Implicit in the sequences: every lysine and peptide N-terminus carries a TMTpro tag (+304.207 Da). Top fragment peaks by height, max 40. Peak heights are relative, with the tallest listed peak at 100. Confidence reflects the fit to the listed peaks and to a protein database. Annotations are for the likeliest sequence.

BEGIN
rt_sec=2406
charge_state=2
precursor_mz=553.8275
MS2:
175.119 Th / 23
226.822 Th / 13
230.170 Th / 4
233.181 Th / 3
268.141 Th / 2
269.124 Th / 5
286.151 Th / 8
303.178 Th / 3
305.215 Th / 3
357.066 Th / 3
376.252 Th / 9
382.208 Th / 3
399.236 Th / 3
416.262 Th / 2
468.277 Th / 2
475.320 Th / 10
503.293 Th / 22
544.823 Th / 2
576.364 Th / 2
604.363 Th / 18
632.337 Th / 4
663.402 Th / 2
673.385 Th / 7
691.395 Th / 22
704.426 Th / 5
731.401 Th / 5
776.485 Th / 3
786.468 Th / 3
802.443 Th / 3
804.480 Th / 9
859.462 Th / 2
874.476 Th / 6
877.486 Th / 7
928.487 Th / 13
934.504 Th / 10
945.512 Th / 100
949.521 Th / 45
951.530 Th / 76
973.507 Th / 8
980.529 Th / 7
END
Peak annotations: y(1) (175.119), y(2)-NH3 (286.151), y(2) (303.178), cleaved tag (305.215), b(1) (376.252), y(3)-NH3 (399.236), y(3) (416.262), b(2) (475.320), y(4) (503.293), parent-H2O^2+ (544.823), a(3) (576.364), b(3) (604.363), y(5) (632.337), a(4) (663.402), b(4)-H2O (673.385), b(4) (691.395), y(6) (731.401), a(5) (776.485), b(5)-H2O (786.468), b(5) (804.480)
Best match: AVESLQR
Probability: 99%
Alternative assignments: none in contention
Calculated mass: 1105.6416 Da
Matched intensity: 34%
Cleavages seen: 6 of 6
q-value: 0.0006
Stretches of unproven order: none

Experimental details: Peptides were produced with trypsin as the protease. Spectra from Orbitrap Fusion Lumos.